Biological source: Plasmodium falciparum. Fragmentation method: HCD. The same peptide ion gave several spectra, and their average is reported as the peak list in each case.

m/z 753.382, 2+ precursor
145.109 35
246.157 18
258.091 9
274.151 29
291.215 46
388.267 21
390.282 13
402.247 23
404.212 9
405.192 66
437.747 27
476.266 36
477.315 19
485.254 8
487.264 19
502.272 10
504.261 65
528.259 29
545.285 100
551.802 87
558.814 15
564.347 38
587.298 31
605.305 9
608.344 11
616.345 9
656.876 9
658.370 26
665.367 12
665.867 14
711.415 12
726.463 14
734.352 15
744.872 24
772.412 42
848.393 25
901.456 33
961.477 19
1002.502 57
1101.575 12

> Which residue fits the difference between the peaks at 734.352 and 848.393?
Gap 114.041: asparagine (N), residue mass 114.043.

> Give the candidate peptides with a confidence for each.
[iTRAQ4plex]-EMVTENLPC[Carbamidomethyl]LR (confidence 99%)

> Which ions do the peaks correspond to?
545.285 y(4) | 658.370 y(5) | 772.412 y(6) | 901.456 y(7) | 1002.502 y(8) | 1101.575 y(9) | 274.151 b(1) | 405.192 b(2) | 504.261 b(3) | 605.305 b(4) | 734.352 b(5) | 848.393 b(6) | 961.477 b(7) | 528.259 y(4)-NH3 | 587.298 b(4)-H2O | 246.157 a(1) | 476.266 a(3) | 744.872 precursor-NH3++ | 258.091 PC[Carbamidomethyl] internal | 145.109 whole tag

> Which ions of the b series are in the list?
b1, b2, b3, b4, b5, b6 and b7.

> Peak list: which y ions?
y4, y5, y6, y7, y8 and y9.